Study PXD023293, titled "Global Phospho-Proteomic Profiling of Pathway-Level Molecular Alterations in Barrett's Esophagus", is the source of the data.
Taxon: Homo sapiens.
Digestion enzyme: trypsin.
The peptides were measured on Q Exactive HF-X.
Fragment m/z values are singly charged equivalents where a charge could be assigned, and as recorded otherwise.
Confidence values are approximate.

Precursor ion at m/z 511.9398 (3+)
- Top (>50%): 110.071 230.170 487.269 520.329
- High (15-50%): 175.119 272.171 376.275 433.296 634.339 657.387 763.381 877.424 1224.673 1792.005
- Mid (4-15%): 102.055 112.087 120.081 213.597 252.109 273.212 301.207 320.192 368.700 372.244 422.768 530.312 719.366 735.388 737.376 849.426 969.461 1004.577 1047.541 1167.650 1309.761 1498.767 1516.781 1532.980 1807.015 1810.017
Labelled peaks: y1 (376.275), y2 (433.296), y3 (520.329), y4 (657.387), y7 (1047.541), b1 (301.207), b2 (372.244), b3 (487.269), b4 (634.339), b5 (763.381), b6 (877.424), y4-H2O 2+ (320.192), a1 (273.212), a5 (735.388), a6 (849.426), int. NH (252.109), imm(E) (102.055), imm(H) (110.071), imm(F) (120.081), tag ion (230.170)
Peptide: [+229.1629]-AAN[+0.9840]FENHSGK[+229.1629]
Certainty: confident, 99%
Modifications: a TMT 6/10/11-plex tag on the N-terminus, deamidation on N3 and a TMT 6/10/11-plex tag on K10
Chemical formula: C61[13C]8H106N16[15N]2O21
Monoisotopic mass: 1532.7989 Da
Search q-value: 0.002
Source protein: Vinculin (VCL, P18206)
Species: Homo sapiens
Observed mass: 1532.798 Da